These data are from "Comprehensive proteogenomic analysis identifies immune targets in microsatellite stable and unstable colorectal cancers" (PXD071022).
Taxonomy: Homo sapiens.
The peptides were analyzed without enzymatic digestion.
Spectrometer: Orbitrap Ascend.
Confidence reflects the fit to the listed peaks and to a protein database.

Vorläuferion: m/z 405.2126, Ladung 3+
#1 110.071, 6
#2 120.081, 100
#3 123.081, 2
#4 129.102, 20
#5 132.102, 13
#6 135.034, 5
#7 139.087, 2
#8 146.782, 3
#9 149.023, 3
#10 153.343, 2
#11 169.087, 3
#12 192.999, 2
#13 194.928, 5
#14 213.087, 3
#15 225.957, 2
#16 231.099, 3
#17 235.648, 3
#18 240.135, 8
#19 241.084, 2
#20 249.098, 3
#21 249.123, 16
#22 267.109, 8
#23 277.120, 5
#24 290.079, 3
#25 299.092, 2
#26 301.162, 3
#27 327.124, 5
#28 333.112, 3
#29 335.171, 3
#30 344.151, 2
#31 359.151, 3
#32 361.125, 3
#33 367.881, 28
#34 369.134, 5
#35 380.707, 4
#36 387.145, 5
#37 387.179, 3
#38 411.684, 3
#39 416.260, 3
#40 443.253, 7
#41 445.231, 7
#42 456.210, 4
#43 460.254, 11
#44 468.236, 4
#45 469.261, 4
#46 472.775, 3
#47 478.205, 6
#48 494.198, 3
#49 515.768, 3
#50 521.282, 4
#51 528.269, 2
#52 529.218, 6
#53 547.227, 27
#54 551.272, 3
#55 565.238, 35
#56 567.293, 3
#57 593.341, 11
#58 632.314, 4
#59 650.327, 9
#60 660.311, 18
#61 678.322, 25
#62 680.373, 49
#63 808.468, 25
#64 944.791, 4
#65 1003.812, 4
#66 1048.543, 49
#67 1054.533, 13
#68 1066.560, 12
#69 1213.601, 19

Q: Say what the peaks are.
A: 132.102 = y1; 593.341 = y5; 680.373 = y6; 808.468 = y7; 469.261 = y8^2+; 1066.560 = y9; 277.120 = b2; 678.322 = b6; 468.236 = b8^2+; 460.254 = y8-H2O^2+; 1048.543 = y9-H2O; 660.311 = b6-H2O; 249.123 = a2; 301.162 = SGR internal; 120.081 = imm F

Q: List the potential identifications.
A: FEEKSGRTFL (confidence 99%)

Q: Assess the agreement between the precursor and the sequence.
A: Calculated m/z 405.2119 implies an error of +1.7 ppm.

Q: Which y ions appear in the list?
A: y1, y5, y6, y7, y8 and y9.

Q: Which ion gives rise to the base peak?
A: The peak at m/z 120.081 is imm F: the immonium ion of phenylalanine.

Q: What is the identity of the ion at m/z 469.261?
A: m/z 469.261 represents y8^2+, namely the last 8 residues (EKSGRTFL), charge 2+.